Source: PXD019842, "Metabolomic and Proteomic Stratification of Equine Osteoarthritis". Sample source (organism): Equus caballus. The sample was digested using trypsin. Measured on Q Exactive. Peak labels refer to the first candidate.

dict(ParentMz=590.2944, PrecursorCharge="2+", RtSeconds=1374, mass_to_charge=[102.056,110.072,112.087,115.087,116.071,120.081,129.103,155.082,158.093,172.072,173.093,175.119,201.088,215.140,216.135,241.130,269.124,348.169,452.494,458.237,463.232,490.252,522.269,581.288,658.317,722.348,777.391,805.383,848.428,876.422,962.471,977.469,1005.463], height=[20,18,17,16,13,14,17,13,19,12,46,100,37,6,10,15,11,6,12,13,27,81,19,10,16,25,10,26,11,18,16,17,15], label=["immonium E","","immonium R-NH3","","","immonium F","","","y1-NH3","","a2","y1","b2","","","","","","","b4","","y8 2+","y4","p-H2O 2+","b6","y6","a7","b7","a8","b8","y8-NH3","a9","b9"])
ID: AETRAEFAER
How sure: 99%
PTMs: none
Chemical formula: C49H78N16O18
Monoisotopic mass: 1178.5680 Da
Mass error: +5.3 ppm
Intensity explained: 75%
Cleavages seen: 6 of 9
Termini: one end was not made by the enzyme
Stretches of unproven order: A1-E2, T3-R4, A5-E6